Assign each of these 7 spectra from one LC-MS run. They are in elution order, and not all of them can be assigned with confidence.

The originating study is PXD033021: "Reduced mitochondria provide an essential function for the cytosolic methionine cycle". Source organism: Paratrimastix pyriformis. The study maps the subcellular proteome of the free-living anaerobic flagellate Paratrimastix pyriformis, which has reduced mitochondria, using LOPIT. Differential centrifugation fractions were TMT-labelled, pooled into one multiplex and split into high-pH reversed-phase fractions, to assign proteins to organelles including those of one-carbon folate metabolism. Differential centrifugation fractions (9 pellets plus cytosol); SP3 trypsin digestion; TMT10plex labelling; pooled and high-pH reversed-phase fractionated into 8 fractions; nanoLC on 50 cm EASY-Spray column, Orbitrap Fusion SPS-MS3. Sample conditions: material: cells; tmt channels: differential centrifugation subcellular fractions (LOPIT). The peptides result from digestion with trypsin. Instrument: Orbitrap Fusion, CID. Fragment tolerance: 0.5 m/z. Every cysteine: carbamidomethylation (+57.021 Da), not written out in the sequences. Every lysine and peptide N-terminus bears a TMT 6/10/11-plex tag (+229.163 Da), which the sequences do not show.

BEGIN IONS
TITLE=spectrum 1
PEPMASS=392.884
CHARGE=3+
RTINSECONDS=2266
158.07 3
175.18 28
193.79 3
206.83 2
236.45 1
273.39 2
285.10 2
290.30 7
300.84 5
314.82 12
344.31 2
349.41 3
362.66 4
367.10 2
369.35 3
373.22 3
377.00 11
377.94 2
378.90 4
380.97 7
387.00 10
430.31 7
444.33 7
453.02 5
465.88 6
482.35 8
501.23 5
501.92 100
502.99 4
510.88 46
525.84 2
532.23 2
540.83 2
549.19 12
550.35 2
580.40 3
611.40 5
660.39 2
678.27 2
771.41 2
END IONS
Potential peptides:
1. RLECVDR, 90%
Fragment annotation:
158.07,y1-NH3
175.18,y1
193.79,b1 2+
290.30,y2
314.82,b3 2+
387.00,prec-H2O 3+
444.33,b5 2+
482.35,b2-NH3
501.92,b6 2+
549.19,y4
550.35,y4 isotope
611.40,b3-NH3

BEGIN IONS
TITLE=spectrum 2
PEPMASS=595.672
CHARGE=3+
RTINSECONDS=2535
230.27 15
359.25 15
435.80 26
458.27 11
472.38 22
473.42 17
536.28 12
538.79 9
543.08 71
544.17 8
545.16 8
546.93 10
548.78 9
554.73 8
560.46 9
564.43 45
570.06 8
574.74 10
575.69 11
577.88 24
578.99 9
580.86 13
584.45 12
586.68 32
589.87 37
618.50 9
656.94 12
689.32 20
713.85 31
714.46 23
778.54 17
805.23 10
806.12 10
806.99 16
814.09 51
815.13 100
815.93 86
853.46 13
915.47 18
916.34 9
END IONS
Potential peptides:
1. EIQNRPEANQK, 80%
Fragment annotation:
359.25,b1
435.80,b5 2+
458.27,y6 2+
472.38,b2
536.28,y7 2+
548.78,b7 2+
584.45,b8 2+ or y8-H2O 2+
589.87,prec-H2O 3+
618.50,y3
689.32,y4
713.85,y10 2+
714.46,b4
915.47,y6
916.34,y6 isotope

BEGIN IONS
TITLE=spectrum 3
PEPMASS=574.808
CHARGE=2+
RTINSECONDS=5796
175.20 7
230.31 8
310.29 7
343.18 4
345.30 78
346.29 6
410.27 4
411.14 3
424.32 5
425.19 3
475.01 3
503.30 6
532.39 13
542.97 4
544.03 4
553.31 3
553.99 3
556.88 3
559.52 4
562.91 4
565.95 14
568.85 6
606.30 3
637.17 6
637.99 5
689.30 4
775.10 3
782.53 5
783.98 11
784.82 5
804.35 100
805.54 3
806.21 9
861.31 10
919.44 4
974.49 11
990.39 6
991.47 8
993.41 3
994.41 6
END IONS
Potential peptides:
1. LCWDGIR, 90%
Fragment annotation:
175.20,y1
343.18,b1
345.30,y3
503.30,b2
565.95,prec-H2O 2+
689.30,b3
804.35,b4
805.54,b4 isotope
806.21,y6
861.31,b5
974.49,b6

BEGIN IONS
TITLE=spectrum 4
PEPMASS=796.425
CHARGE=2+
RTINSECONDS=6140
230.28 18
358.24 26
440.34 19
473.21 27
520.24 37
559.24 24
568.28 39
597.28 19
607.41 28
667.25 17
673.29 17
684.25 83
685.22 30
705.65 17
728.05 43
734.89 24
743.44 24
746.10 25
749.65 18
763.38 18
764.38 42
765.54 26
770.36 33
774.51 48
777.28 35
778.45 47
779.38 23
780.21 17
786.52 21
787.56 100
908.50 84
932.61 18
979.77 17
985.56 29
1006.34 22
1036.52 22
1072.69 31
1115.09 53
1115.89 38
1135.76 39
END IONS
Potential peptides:
1. TYLWDQVPNAR, 55%
Fragment annotation:
440.34,y4-NH3
607.41,b3
684.25,y6
685.22,y6 isotope
787.56,prec-H2O 2+
908.50,b5
985.56,y8
1036.52,b6
1135.76,b7

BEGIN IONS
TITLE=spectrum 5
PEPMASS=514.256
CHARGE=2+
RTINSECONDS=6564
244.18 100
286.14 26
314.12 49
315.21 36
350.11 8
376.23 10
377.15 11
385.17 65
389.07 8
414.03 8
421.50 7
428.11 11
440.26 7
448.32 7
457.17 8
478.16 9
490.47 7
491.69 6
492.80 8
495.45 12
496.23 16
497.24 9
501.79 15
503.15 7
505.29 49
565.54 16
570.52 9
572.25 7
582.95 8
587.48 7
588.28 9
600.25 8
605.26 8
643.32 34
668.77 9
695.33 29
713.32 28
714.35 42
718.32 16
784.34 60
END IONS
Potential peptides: not identified

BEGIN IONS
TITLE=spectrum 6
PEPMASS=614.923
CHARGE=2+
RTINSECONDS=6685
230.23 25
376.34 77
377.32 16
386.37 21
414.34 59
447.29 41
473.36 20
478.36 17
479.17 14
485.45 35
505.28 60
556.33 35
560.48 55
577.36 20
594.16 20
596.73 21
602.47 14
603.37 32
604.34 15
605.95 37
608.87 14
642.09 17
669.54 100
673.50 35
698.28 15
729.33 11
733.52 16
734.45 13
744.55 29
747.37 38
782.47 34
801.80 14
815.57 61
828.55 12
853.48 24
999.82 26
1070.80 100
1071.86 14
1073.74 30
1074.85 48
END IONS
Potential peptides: unknown

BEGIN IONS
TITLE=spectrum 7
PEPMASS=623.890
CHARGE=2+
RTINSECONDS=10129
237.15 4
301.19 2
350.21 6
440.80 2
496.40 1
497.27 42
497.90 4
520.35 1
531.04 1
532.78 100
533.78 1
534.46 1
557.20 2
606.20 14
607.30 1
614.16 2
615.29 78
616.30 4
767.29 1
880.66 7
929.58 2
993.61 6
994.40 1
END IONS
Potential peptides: no peptide assigned